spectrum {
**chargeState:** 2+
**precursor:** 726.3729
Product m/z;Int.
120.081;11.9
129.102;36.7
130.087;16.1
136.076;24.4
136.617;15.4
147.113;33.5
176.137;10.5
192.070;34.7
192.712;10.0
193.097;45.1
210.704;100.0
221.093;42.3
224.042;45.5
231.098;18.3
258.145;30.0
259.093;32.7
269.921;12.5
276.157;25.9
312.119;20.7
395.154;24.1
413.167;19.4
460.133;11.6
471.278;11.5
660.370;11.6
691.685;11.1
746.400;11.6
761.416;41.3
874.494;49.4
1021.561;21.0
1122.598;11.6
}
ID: EEATFLTIRDEK (very high, 99%)
Modifications: none; Formula: C63H102N16O23; Theoretical neutral mass: 1450.7304 Da; Error: +0.6 ppm; Share of listed intensity explained: 48%; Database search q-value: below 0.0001; From protein: Probable tRNA sulfurtransferase (thiI, O34595); Order not fixed by the main ion series: I8-D10
Annotated peaks:
- imm F, 120.081
- y1-H2O+, 129.102
- y1-NH3+, 130.087
- y1+, 147.113
- a2+, 231.098
- y2-H2O+, 258.145
- b2+, 259.093
- y2+, 276.157
- b3-H2O+, 312.119
- b4-H2O+, 413.167
- y5+, 660.370
- y6+, 761.416
- y7+, 874.494
- y8+, 1021.561
- y9+, 1122.598

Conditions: The sample was sourced from Bacillus subtilis subsp. subtilis str. 168. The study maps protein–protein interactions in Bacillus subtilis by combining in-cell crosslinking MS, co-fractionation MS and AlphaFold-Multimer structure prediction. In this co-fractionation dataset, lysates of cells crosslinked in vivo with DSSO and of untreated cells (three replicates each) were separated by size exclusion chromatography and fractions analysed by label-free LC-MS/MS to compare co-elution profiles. Sample details: strain: 168. Digestion enzyme: trypsin. Mass spectrometer used: Q Exactive.